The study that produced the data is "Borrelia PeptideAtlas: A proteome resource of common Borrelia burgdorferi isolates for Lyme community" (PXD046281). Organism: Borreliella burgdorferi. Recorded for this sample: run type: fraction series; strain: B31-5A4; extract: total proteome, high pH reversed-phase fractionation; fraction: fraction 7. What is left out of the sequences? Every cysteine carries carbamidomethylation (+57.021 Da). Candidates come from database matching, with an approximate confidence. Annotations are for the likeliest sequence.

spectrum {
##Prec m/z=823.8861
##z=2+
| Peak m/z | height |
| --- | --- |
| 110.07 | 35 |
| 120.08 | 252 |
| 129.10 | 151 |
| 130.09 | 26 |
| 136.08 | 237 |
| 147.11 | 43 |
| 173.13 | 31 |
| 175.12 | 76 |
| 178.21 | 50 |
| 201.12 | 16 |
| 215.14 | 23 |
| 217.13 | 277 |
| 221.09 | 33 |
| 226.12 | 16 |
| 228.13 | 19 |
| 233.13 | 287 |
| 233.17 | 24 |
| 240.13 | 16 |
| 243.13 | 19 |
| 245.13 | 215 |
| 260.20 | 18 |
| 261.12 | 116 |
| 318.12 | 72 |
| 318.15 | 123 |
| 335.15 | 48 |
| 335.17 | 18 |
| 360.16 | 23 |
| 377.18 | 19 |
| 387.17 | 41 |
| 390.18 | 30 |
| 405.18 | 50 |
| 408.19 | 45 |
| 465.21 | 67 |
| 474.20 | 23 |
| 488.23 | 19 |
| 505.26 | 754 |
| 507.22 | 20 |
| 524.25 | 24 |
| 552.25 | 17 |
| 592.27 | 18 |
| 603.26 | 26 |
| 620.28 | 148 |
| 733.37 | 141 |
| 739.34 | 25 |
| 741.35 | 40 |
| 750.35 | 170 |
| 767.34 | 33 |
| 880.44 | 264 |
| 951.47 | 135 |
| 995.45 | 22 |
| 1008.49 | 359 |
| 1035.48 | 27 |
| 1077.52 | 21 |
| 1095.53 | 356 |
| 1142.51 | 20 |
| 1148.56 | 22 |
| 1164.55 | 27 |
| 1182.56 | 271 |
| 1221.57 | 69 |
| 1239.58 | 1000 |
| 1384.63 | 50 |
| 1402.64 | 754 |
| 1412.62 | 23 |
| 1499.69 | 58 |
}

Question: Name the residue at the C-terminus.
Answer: Arginine, i.e. R.

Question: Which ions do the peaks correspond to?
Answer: y1 +R 175.12, y2 +C 335.15, y4 +GI 505.26, y5 +D 620.28, y6 +L 733.37, y7 +F 880.44, y8 +A 951.47, y9 +G 1008.49, y10 +S 1095.53, y11 +S 1182.56, y12 +G 1239.58, y13 +Y 1402.64, y14 +P 1499.69, y14^2 750.35, b2 +FP 245.13, b3 +Y 408.19, b4 +G 465.21, b5 +S 552.25, b8 +SGA 767.34, b11 +FLD 1142.51, y2-NH3 318.12, y4-NH3 488.23, y5-NH3 603.26, y10-H2O 1077.52, y11-H2O 1164.55, y12-H2O 1221.57, y13-H2O 1384.63, y14-H2O^2 741.35, b3-H2O 390.18, a2 217.13, a5 524.25, a8 739.34, internal-YG 221.09, internal-PY-CO 233.13, internal-PY 261.12, internal-PYG 318.15, internal-PYGS 405.18, imm(F) 120.08, imm(Y) 136.08

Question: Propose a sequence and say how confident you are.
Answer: FPYGSSGAFLDGICR
How sure: 0.99
Lower-ranked matches: none

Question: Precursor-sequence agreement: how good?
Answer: That is an error of +1.1 ppm, since the calculated m/z is 823.8852.

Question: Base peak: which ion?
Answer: Ion: y12. m/z: 1239.58. Corresponds to the last 12 residues (GSSGAFLDGICR), charge 1+.

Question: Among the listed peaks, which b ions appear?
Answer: b2, b3, b4, b5, b8 and b11.